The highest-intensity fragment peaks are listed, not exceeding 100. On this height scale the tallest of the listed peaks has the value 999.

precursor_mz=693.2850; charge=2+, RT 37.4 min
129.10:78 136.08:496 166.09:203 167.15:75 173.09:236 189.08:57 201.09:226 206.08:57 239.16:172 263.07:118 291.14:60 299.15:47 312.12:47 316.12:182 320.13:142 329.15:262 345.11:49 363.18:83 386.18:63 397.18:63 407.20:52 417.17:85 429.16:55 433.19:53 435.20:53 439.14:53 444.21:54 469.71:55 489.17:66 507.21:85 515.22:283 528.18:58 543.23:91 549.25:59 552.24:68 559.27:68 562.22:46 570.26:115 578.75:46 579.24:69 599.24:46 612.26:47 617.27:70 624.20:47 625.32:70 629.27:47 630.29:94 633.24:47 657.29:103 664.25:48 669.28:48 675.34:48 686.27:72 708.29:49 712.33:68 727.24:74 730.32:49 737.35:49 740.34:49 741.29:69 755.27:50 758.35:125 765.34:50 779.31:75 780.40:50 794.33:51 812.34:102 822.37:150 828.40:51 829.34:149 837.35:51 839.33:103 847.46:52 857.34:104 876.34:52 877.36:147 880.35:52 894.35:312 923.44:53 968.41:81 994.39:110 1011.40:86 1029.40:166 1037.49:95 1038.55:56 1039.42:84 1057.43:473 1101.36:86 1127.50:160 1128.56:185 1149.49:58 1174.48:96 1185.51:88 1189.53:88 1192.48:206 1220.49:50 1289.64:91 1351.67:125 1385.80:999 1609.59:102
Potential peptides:
  AEDM[Oxidation]TSKDYYF (almost certain, 99%)
Modified residues: oxidation on M4 | Chemical formula: C61H84N12O23S | Theoretical neutral mass: 1384.5493 Da | Intensity explained: 27% | Bonds covered: 6 of 10 | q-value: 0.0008 | Protein match: Protein arginine N-methyltransferase 1 (PRMT1, Q99873) | Residues: 44-54 | Organism: Homo sapiens | Order not shown by the fragments: A1-E2, M4-T5, S6-D8
Fragment assignments:
- 136.08: immonium Y
- 1057.43: b9
- 894.35: b8
- 329.15: y2
- 173.09: a2
- 201.09: b2
- 166.09: y1
- 316.12: b3
- 822.37: y6
- 1185.51: y9
- 1039.42: b9-H2O
- 876.34: b8-H2O
- 1220.49: b10
- 633.24: b6-H2O

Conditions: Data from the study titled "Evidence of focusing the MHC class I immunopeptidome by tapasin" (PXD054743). Organism(s): Homo sapiens. The samples were not digested with a protease. The mass spectrometer was TripleTOF 5600.